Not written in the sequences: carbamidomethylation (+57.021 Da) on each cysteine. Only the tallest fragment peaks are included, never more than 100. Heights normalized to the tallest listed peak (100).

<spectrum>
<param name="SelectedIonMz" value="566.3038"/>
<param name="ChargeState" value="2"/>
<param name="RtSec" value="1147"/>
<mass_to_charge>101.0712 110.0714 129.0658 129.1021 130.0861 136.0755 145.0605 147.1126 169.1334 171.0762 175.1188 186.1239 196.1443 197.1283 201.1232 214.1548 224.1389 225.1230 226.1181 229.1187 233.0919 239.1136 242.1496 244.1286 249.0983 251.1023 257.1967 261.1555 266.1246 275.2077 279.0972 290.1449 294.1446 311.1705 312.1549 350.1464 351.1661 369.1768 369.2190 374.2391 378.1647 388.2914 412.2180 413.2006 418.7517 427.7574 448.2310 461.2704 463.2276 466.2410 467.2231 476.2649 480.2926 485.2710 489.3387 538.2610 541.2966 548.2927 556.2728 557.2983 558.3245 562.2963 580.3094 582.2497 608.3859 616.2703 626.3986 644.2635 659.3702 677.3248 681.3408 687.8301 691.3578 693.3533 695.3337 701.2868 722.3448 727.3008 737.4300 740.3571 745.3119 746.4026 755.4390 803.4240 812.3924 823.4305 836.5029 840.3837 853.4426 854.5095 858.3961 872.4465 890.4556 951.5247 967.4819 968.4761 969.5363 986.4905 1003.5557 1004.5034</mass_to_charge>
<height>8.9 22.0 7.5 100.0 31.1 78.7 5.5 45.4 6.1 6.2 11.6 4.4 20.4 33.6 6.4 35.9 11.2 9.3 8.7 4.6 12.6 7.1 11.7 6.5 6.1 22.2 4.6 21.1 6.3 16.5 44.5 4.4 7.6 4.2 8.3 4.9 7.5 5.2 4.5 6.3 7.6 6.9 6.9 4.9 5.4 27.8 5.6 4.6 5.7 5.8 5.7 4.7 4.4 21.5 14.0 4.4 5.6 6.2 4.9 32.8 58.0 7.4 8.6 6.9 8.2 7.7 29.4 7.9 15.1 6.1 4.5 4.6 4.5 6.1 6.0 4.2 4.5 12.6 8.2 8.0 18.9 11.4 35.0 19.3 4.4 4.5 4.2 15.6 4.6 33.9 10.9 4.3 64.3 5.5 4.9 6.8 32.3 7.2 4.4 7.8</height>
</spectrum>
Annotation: 147.1126 y1+ +K, 261.1555 y2+ +N, 374.2391 y3+ +L, 461.2704 y4+ +S, 558.3245 y5+ +P, 659.3702 y6+ +T, 746.4026 y7+ +S, 803.4240 y8+ +G, 890.4556 y9+ +S, 242.1496 b2+ +QL, 129.1021 y1-H2O+, 130.0861 y1-NH3+, 244.1286 y2-NH3+, 541.2966 y5-NH3+, 872.4465 y9-H2O+, 224.1389 b2-H2O+, 225.1230 b2-NH3+, 311.1705 b3-H2O+, 312.1549 b3-NH3+, 369.1768 b4-NH3+, 556.2728 b6-H2O+, 740.3571 b8-H2O+, 853.4426 b9-H2O+, 967.4819 b10-H2O+, 101.0712 a1+, 214.1548 a2+, 557.2983 prec-H2O++, 412.2180 internal PSLN
Proposed peptide: QLSGSTPSLNK
Confidence: 99%
Other possibilities: n/a
Modified residues: none
Formula: C47H82N14O18
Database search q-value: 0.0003
Source protein: Protein furry homolog (FRY, Q5TBA9)
Protein positions: 2503-2513
Organism: Homo sapiens
Order taken from the database: Q1-L2

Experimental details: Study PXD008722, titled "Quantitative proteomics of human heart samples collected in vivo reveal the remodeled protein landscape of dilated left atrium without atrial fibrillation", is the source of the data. In terms of species, the sample is from Homo sapiens. The sample: material: right atrium biopsy; clinical group: mitral valve regurgitation; fraction: 3. The protease here was trypsin. Fragment spectra were generated by HCD and measured on Q Exactive.